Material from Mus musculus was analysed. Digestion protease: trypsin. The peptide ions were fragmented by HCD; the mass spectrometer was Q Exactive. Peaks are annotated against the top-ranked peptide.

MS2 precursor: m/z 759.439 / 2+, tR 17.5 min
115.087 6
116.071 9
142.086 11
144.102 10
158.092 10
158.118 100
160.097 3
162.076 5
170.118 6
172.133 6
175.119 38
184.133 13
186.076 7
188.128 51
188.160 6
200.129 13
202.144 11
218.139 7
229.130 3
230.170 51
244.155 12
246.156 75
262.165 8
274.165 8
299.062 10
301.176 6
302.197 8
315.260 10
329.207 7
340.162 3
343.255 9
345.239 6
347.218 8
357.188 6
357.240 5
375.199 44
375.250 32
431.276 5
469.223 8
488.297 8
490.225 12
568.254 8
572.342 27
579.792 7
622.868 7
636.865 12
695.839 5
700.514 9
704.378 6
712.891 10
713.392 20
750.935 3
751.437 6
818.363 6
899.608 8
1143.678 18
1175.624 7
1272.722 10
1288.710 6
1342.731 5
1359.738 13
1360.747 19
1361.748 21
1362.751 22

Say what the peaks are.
y(1) +R = 175.119; y(2) +A = 246.156; y(3) +E = 375.199; y(4) +D = 490.225; y(7) +AQE = 818.363; y(8) +K[TMT6plex] = 1175.624; b(1) +[TMT6plex]-I = 343.255; b(2) +K[TMT6plex] = 700.514; b(4) +AQ = 899.608; b(6) +ED = 1143.678; b(6)^2 = 572.342; b(7) +E = 1272.722; b(7)^2 = 636.865; y(1)-NH3 = 158.092; y(2)-NH3 = 229.130; y(3)-H2O = 357.188; a(1) = 315.260; whole tag = 230.170

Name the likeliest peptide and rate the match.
{"[TMT6plex]-IK[TMT6plex]AQEDEAR": "high"}